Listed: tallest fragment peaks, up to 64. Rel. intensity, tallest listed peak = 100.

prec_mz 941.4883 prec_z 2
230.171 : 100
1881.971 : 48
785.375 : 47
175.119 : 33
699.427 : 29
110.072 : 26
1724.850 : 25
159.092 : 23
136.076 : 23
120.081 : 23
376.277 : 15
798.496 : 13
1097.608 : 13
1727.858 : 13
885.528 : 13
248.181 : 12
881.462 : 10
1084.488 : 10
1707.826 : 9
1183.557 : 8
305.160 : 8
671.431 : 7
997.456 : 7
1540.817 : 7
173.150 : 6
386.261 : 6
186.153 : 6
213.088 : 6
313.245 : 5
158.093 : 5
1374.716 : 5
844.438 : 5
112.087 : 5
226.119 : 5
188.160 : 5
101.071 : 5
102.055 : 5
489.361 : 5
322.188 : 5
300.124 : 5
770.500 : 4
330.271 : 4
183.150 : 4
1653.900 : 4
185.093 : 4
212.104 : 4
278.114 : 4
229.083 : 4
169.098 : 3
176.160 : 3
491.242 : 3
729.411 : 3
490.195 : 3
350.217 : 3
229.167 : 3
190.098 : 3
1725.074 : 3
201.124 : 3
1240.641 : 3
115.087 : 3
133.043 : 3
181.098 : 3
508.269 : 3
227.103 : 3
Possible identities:
* (ac)-GEIK(tmt)VSPDYNWFR, near certain
Molecular formula: C85[13C]4H129N20[15N]O24 | Source protein: Maspardin (SPG21, Q9NZD8) | Residues: 2-14
Identified fragments:
230.171 : 100 whole tag
1881.971 : 48 parent
785.375 : 47 y5
175.119 : 33 y1
699.427 : 29 b4
110.072 : 26 unassigned
1724.850 : 25 unassigned
159.092 : 23 Imm-W
136.076 : 23 Imm-Y
120.081 : 23 Imm-F
376.277 : 15 unassigned
798.496 : 13 b5
1097.608 : 13 b8
1727.858 : 13 unassigned
885.528 : 13 b6
248.181 : 12 unassigned
881.462 : 10 unassigned
1084.488 : 10 y8
1707.826 : 9 unassigned
1183.557 : 8 y9
305.160 : 8 y2-17
671.431 : 7 a4
997.456 : 7 y7
1540.817 : 7 y10
173.150 : 6 unassigned
386.261 : 6 unassigned
186.153 : 6 unassigned
213.088 : 6 int(PD)
313.245 : 5 unassigned
158.093 : 5 y1-17
1374.716 : 5 b10
844.438 : 5 unassigned
112.087 : 5 Imm-R-17
226.119 : 5 unassigned
188.160 : 5 unassigned
101.071 : 5 unassigned
102.055 : 5 Imm-E
489.361 : 5 unassigned
322.188 : 5 y2
300.124 : 5 unassigned
770.500 : 4 a5
330.271 : 4 unassigned
183.150 : 4 unassigned
1653.900 : 4 y11
185.093 : 4 int(SP)
212.104 : 4 unassigned
278.114 : 4 int(YN)
229.083 : 4 b2
169.098 : 3 unassigned
176.160 : 3 unassigned
491.242 : 3 y3-17
729.411 : 3 unassigned
490.195 : 3 int(PDYN)
350.217 : 3 unassigned
229.167 : 3 unassigned
190.098 : 3 unassigned
1725.074 : 3 unassigned
201.124 : 3 unassigned
1240.641 : 3 unassigned
115.087 : 3 unassigned
133.043 : 3 unassigned
181.098 : 3 unassigned
508.269 : 3 y3
227.103 : 3 unassigned

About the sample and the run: The specimen is from Homo sapiens. Conditions of this sample: strain: iPSC line with NKX2-1 GFP and SFTPC tdTomato reporters; material: iPSC-derived alveolar epithelial type 2 cells; genotype: doxycycline-inducible KRAS G12D in AAVS1; extract: whole proteome; tmt mix: doxycycline vs vehicle. Digestion: trypsin. The instrument was Q Exactive HF-X. Multiply charged fragments may be listed at their singly charged m/z, since the data were charge-deconvoluted.